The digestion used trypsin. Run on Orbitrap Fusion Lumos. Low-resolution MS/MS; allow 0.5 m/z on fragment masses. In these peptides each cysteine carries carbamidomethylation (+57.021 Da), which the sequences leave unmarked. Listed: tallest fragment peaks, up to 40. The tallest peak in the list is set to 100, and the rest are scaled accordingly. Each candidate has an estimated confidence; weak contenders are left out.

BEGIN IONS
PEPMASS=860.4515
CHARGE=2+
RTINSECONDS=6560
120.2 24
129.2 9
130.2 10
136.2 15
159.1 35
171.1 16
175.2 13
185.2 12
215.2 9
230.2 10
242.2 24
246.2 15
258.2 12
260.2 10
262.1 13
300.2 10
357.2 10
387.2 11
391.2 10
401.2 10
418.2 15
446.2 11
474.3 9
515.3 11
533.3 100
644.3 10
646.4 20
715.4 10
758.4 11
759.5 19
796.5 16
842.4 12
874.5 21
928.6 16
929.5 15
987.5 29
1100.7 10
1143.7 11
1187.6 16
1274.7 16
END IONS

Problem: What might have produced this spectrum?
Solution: TSAWSSLLDIIPSMAK
Chance of being right: 99%

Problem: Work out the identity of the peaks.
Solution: 646.4 -> y6; 759.5 -> y7; 874.5 -> y8; 987.5 -> y9; 1100.7 -> y10; 1274.7 -> y12; 260.2 -> b3; 446.2 -> b4; 130.2 -> y1-NH3; 171.1 -> b2-H2O; 242.2 -> b3-H2O; 715.4 -> b7-H2O; 418.2 -> a4 or y4-H2O; 515.3 -> y5-H2O or b5-H2O; 533.3 -> y5 or b5; 1187.6 -> b11 or y11; 159.1 -> immonium W

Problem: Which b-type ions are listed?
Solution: b3 and b4.

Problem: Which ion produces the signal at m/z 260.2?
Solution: The identity of the m/z 260.2 peak is b3: the first 3 residues (TSA), charge 1+.

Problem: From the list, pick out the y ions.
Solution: y6, y7, y8, y9, y10 and y12.